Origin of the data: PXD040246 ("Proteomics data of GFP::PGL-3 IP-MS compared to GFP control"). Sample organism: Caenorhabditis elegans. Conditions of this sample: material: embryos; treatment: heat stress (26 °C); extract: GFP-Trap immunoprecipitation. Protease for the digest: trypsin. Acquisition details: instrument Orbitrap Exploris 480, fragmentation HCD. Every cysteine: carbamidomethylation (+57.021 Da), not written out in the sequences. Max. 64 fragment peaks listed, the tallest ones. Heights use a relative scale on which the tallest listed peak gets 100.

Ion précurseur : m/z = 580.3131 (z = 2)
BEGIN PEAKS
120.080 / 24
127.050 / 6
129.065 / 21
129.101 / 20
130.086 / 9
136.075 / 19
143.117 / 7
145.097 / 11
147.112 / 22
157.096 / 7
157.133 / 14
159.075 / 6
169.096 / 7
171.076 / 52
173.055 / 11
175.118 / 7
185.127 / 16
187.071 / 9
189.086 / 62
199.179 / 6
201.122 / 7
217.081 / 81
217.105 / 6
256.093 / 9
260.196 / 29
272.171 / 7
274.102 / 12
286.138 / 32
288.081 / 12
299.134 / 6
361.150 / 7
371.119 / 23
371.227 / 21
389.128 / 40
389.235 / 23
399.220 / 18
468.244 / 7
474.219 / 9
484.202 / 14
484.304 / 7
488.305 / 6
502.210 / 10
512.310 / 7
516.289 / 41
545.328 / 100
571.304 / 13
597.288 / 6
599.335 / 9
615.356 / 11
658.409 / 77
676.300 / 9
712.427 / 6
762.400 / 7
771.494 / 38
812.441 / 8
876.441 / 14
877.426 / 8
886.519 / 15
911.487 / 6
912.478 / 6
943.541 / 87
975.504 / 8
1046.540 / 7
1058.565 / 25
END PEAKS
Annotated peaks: 147.112 is y1 +K, 260.196 is y2 +L, 389.235 is y3 +E, 488.305 is y4 +V, 545.328 is y5 +G, 658.409 is y6 +L, 771.494 is y7 +L, 886.519 is y8 +D, 943.541 is y9 +G, 1058.565 is y10 +D, 217.081 is b2 +TD, 274.102 is b3 +G, 389.128 is b4 +D, 502.210 is b5 +L, 129.101 is y1-18, 130.086 is y1-17, 371.227 is y3-18, 256.093 is b3-18, 371.119 is b4-18, 484.202 is b5-18, 597.288 is b6-18, 189.086 is a2, 474.219 is a5, 571.304 is p-18^2, 157.096 is int GV, 173.055 is int DG, 286.138 is int GDL, 288.081 is int DGD, 399.220 is int GDLL
Top hit: TDGDLLGVELK (99%)
Modified residues: none | Formula: C50H86N12O19 | Calculated mass: 1158.6132 Da | Error: -1.4 ppm | Intensity explained: 68% | Bond coverage: 10 of 10 | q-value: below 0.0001